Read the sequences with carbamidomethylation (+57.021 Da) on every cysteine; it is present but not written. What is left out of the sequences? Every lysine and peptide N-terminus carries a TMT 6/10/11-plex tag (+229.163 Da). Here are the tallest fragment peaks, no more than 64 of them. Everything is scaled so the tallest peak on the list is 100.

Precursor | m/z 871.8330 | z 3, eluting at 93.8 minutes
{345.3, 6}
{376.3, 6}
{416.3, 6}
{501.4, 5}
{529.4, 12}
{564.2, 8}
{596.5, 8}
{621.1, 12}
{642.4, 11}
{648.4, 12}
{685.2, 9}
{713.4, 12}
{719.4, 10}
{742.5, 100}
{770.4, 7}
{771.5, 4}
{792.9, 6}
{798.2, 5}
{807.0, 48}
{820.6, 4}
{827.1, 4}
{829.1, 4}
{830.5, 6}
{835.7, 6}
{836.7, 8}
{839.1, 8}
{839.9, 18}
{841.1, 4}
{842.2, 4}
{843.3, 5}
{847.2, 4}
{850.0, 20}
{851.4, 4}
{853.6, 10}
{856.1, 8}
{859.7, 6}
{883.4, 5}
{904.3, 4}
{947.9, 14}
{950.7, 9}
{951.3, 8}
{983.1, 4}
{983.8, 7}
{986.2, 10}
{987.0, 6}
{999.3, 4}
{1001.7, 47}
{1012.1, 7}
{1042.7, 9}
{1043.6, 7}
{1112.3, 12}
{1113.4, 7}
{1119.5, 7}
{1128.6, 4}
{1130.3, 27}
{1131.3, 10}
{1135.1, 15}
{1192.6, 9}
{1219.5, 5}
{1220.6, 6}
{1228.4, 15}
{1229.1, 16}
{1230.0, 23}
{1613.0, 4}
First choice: DALLAGLKQDEPGQAGSQK
Conf.: 99%
Formula: C105[13C]12H196N27[15N]3O36; Intensity explained: 53%; Bond coverage: 15 of 18; Source protein: AT-rich interactive domain-containing protein 2 (ARID2, Q68CP9); Observed mass: 2612.477 Da
Peak labels:
m/z 376.3: y1
m/z 648.4: y4
m/z 719.4: y5
m/z 1001.7: y8
m/z 951.3: y14++
m/z 1135.1: y18++
m/z 345.3: b1
m/z 416.3: b2
m/z 529.4: b3
m/z 642.4: b4
m/z 713.4: b5
m/z 770.4: b6
m/z 883.4: b7
m/z 621.1: b8++
m/z 685.2: b9++
m/z 742.5: b10++
m/z 1613.0: b11
m/z 807.0: b11++
m/z 947.9: b14++
m/z 983.8: b15++
m/z 1012.1: b16++
m/z 1119.5: b18++
m/z 830.5: y6-NH3
m/z 771.5: b6 13C

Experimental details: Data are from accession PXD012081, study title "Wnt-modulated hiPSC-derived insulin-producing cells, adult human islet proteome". The sample under study is from Homo sapiens. Sample conditions: run type: fraction series; material: hiPSC-derived pancreatic endocrine cells and adult pancreatic islets (mixed in TMT pool); extract: basic pH reversed-phase peptide fraction. Proteins were proteolysed with trypsin. Instrument and fragmentation method: Orbitrap Fusion, CID. The fragment scans are low resolution (about ±0.5 m/z).